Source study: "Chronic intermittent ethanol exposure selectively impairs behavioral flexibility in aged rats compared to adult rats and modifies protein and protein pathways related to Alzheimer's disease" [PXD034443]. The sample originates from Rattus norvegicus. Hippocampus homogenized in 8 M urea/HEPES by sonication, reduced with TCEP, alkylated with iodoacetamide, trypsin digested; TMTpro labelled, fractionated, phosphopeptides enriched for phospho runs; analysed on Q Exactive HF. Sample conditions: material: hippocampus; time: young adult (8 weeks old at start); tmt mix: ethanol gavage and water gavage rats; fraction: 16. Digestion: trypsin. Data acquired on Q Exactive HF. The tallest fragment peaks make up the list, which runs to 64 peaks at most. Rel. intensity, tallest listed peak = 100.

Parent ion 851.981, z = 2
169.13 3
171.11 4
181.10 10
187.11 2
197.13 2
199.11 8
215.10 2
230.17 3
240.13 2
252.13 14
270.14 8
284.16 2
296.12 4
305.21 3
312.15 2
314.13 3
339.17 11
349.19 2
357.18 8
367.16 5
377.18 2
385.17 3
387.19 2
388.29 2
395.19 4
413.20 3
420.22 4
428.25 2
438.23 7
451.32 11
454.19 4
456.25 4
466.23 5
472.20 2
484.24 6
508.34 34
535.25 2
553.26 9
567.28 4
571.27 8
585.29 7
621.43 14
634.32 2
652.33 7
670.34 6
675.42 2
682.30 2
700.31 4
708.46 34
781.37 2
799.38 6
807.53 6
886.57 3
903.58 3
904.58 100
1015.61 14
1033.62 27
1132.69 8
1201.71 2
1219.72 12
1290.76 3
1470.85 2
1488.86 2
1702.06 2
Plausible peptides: {"VDPTASVEPVSLGK(+304.21)": "very strong"}
PTMs: a TMTpro tag on K14
Calculated monoisotopic mass: 1701.9474 Da
Bonds covered: 12 of 13
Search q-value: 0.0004
Protein match: G protein-regulated inducer of neurite outgrowth 1 (Gprin1, A0A8I6AJM0)
Taxon: Rattus norvegicus
Identified fragments:
169.13 3 int(PV-CO)
171.11 4 int(LG)
181.10 10 int(PT-H2O)
187.11 2 a2
197.13 2 int(PV)
199.11 8 int(PT)
215.10 2 b2
230.17 3 unknown
240.13 2 unknown
252.13 14 int(PTA-H2O)
270.14 8 int(PTA)
284.16 2 a3
296.12 4 int(DPT-H2O)
305.21 3 cleaved tag
312.15 2 b3
314.13 3 int(DPT)
339.17 11 unknown
349.19 2 unknown
357.18 8 int(PTAS)
367.16 5 unknown
377.18 2 unknown
385.17 3 int(DPTA)
387.19 2 int(ASVE)
388.29 2 unknown
395.19 4 b4-H2O
413.20 3 b4
420.22 4 unknown
428.25 2 unknown
438.23 7 unknown
451.32 11 y1
454.19 4 unknown
456.25 4 a5
466.23 5 b5-H2O
472.20 2 unknown
484.24 6 b5
508.34 34 y2
535.25 2 unknown
553.26 9 b6-H2O
567.28 4 unknown
571.27 8 b6
585.29 7 int(PTASVE)
621.43 14 y3
634.32 2 unknown
652.33 7 b7-H2O
670.34 6 b7
675.42 2 unknown
682.30 2 unknown
700.31 4 unknown
708.46 34 y4
781.37 2 b8-H2O
799.38 6 b8
807.53 6 y5
886.57 3 y6-H2O
903.58 3 unknown
904.58 100 y6
1015.61 14 y7-H2O
1033.62 27 y7
1132.69 8 y8
1201.71 2 y9-H2O
1219.72 12 y9
1290.76 3 y10
1470.85 2 y12-H2O
1488.86 2 y12
1702.06 2 unknown